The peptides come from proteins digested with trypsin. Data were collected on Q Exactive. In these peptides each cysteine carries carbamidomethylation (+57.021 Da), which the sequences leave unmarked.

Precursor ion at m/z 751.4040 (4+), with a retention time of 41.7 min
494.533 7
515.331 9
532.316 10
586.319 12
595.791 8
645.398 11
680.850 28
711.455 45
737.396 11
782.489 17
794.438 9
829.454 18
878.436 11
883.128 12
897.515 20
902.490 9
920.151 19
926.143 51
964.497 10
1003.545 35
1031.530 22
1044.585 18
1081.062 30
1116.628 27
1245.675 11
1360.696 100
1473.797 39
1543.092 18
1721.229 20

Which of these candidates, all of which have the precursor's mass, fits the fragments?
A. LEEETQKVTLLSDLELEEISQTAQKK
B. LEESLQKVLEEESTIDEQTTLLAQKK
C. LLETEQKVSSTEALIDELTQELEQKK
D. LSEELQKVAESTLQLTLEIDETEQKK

It is C, LLETEQKVSSTEALIDELTQELEQKK. b and y ions matched: 1 for A, 0 for B, 16 for C and 1 for D.

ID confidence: 99%
Labelled peaks: 532.316 [y(4)] | 645.398 [y(5)] | 902.490 [y(7)] | 1003.545 [y(8)] | 1116.628 [y(9)] | 1245.675 [y(10)] | 1360.696 [y(11)] | 680.850 [y(11) 2+] | 1473.797 [y(12)] | 737.396 [y(12) 2+] | 829.454 [y(14) 2+] | 1031.530 [y(18) 2+] | 1081.062 [y(19) 2+] | 883.128 [y(23) 3+] | 926.143 [y(24) 3+] | 586.319 [b(5)]